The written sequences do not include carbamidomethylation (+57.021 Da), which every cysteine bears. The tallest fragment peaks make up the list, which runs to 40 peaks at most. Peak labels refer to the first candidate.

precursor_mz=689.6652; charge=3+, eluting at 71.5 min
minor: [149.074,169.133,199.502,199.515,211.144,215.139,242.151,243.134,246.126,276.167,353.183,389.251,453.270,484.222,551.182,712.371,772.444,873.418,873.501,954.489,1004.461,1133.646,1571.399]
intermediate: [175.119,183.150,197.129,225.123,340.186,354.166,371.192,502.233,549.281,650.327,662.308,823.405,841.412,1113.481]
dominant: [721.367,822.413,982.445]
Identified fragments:
m/z 175.119: y(1)
m/z 276.167: y(2)
m/z 389.251: y(3)
m/z 549.281: y(4)
m/z 650.327: y(5)
m/z 721.367: y(6)
m/z 822.413: y(7)
m/z 982.445: y(8)
m/z 1113.481: y(9)
m/z 242.151: b(2)
m/z 371.192: b(3)
m/z 502.233: b(4)
m/z 712.371: b(6)
m/z 841.412: b(7)
m/z 954.489: b(8)
m/z 225.123: b(2)-NH3
m/z 353.183: b(3)-H2O
m/z 354.166: b(3)-NH3
m/z 484.222: b(4)-H2O
m/z 823.405: b(7)-H2O
m/z 183.150: int PI-CO
m/z 197.129: int IT-H2O
m/z 211.144: int PI
m/z 215.139: int IT
m/z 243.134: int LE
m/z 340.186: int PIE
m/z 453.270: int PIEI
Candidate: QLEMPIEIMCTATCITR
Estimated probability: 99%
Other possibilities: none found
Modified residues: only the fixed ones; Chemical formula: C85H147N23O28S4; Error: +3.3 ppm; Intensity explained: 88%; Precursor neutral mass: 2065.974 Da; Residues whose order the peaks leave open: Q1-L2, P5-I6

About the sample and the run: Biological source: Schistosoma mansoni. Sample conditions: material: esophageal fragment; time: adult, 45 days after mouse infection. The digesting enzyme was trypsin.